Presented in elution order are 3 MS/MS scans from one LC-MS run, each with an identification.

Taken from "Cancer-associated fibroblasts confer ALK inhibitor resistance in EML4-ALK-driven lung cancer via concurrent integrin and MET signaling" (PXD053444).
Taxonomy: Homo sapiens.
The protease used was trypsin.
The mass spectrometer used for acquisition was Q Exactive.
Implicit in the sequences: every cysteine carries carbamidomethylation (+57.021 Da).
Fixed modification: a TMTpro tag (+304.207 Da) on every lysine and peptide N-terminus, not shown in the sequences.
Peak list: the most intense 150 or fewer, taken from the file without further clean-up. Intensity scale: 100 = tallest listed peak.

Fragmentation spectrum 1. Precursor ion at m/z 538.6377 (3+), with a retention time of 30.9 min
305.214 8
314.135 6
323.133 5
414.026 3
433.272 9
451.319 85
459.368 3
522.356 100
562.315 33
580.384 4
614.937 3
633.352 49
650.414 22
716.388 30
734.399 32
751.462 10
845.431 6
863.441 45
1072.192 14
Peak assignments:
y1: 451.319
y2: 522.356
y3: 650.414
y4: 751.462
b2: 433.272
b3: 562.315
b4: 633.352
b5: 734.399
b6: 863.441
b5-H2O: 716.388
b6-H2O: 845.431
tag ion: 305.214
Putative IDs:
  GAEATETQAK	0.99

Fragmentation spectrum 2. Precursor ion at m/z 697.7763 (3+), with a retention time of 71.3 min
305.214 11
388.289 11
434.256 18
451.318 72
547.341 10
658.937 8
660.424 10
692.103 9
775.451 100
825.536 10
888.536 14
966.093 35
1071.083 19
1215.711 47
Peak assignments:
y1: 451.318
y8 2+: 658.937
b1: 434.256
b2: 547.341
b3: 660.424
b4: 775.451
b5: 888.536
b8: 1215.711
precursor-NH3 3+: 692.103
tag ion: 305.214
Putative IDs:
  EIIDLVLDRIRK	0.99

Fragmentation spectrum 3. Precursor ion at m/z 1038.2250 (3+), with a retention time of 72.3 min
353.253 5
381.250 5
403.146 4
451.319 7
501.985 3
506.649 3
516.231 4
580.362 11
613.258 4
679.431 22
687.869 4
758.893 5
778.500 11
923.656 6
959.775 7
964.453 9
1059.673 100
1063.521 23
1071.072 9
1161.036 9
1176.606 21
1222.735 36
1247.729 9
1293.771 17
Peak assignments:
y1: 451.319
y2: 580.362
y3: 679.431
y4: 778.500
y7: 1059.673
y8: 1222.735
y9: 1293.771
b6: 964.453
b7: 1063.521
b8: 1176.606
internal PALV: 381.250
internal DSAE: 403.146
Putative IDs:
  EEENASVIDSAELQAYPALVVEK	0.90